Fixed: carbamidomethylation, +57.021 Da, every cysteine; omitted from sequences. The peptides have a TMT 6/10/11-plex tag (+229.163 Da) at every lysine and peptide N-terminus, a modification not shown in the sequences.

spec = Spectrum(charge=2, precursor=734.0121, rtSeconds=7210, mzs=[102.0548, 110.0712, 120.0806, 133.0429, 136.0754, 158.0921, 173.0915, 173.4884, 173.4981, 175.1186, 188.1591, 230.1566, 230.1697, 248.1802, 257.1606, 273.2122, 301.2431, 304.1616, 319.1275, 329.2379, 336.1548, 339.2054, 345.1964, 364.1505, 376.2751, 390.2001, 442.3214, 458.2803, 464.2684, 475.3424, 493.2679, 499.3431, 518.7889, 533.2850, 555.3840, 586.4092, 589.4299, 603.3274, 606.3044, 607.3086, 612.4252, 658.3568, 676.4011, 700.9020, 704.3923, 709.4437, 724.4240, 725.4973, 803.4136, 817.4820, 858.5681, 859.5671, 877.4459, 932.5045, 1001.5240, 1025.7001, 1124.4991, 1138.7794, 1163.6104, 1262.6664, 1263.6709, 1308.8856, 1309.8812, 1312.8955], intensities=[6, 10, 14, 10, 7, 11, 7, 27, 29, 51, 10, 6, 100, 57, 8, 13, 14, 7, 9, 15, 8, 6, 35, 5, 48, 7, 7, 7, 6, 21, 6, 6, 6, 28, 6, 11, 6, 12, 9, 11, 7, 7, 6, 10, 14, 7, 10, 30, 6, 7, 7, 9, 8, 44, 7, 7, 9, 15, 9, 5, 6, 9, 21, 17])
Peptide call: VIGILRPLK (very high, 99%)
Mods: only the fixed ones | Molecular formula: C64[13C]8H129N15[15N]2O14 | Theoretical neutral mass: 1466.0114 Da | Error: -1.2 ppm | Backbone bonds with an ion: 6 of 8 | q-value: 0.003 | Neutral mass: 1466.010 Da | Stretches of unproven order: L5-R6, P7-L8
Peak labels: 230.17 -> intact tag, 301.24 -> a1, 329.24 -> b1, 376.28 -> y1, 442.32 -> b2, 499.34 -> b3, 586.41 -> y3, 612.43 -> b4, 725.50 -> p-NH3++, 1025.70 -> y7, 1138.78 -> y8

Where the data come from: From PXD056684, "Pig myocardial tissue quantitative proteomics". The sample originates from Sus scrofa domesticus. Recorded for this sample: strain: Large White; material: myocardial tissue. Digestion: trypsin. These are HCD spectra acquired on Orbitrap Fusion.